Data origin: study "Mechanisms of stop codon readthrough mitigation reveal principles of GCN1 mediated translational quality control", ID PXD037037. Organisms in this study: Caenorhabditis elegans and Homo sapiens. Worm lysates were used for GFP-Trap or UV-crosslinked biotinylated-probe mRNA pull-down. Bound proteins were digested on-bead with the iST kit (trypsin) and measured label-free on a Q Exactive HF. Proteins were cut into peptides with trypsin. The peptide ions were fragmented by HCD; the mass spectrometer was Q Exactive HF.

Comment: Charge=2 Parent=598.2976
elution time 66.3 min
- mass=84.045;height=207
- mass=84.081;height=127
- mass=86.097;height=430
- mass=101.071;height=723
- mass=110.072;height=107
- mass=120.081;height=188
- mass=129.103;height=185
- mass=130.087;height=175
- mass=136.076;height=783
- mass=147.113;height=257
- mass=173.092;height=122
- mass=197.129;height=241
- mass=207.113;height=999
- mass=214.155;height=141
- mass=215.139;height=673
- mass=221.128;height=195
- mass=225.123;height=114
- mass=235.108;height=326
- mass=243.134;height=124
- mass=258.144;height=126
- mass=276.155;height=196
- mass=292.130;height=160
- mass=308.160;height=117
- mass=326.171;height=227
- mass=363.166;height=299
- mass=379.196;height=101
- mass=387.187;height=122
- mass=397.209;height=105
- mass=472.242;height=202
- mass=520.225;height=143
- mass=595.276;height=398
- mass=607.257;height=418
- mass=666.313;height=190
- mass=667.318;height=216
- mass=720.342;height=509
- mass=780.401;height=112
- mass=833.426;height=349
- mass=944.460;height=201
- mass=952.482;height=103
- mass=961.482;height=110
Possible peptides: {"AYQILSDEEK": 0.99}
Modified residues: none
Formula: C52H82N12O20
Error: +3.2 ppm
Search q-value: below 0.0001
Source protein: J domain-containing protein (dnj-23, Q22751)
Protein positions: 66-75
Neutral mass: 1194.581 Da
Order not shown by the fragments: A1-Y2, D7-E8
Fragment ions: imm E-H2O (84.045), imm K-NH3 (84.081), imm L/I (86.097), imm Q (101.071), y1-H2O+ (129.103), y1-NH3+ (130.087), imm Y (136.076), y1+ (147.113), a2+ (207.113), b2+ (235.108), y2-H2O+ (258.144), y2+ (276.155), internal YQ (292.130), b3+ (363.166), y3-H2O+ (387.187), y8-H2O++ (472.242), y4+ (520.225), y5+ (607.257), y6+ (720.342), y7+ (833.426), y8-NH3+ (944.460), y8+ (961.482)